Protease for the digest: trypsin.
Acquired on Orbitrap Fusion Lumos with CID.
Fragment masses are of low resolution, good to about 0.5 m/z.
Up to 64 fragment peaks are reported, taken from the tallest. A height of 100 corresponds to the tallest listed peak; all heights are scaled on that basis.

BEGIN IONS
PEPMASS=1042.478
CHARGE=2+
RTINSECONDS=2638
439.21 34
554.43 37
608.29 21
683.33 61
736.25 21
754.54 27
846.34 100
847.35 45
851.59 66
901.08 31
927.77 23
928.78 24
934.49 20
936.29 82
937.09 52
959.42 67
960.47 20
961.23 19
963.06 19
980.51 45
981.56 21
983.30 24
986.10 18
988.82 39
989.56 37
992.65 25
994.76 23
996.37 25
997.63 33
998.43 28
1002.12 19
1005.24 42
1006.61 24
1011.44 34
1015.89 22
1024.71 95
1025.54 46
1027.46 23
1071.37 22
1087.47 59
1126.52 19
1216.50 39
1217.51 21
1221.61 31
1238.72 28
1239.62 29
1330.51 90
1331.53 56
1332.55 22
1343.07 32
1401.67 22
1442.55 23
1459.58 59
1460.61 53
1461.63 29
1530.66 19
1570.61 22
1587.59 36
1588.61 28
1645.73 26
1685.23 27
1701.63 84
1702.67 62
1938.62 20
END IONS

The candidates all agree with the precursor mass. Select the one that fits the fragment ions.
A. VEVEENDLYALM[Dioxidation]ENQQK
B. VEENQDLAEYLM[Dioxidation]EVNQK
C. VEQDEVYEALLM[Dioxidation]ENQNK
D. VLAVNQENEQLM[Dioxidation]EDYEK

D fits best.

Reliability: 0.90
Fragment matches:
846.34,y(6)
1330.51,y(10)
1701.63,y(13)
936.29,y(15)^2
959.42,y(7)
851.59,y(13)^2
1702.67,y(13) iso1
683.33,y(5)
1459.58,y(11)
1087.47,y(8)
1331.53,y(10) iso1
1460.61,y(11) iso1
980.51,b(9)-NH3
847.35,y(6) iso1
1216.50,y(9)
554.43,y(4)
1587.59,y(12)
439.21,y(3)
997.63,b(9)
1221.61,b(11)-NH3
901.08,y(14)^2
1238.72,b(11)
1588.61,y(12) iso1
754.54,b(7)
1645.73,b(14)
1442.55,y(11)-NH3
1570.61,y(12)-NH3
1401.67,b(12)
608.29,b(6)-NH3
736.25,b(7)-H2O
1217.51,y(9) iso1
981.56,b(9)-NH3 iso1
960.47,y(7) iso1
1530.66,b(13)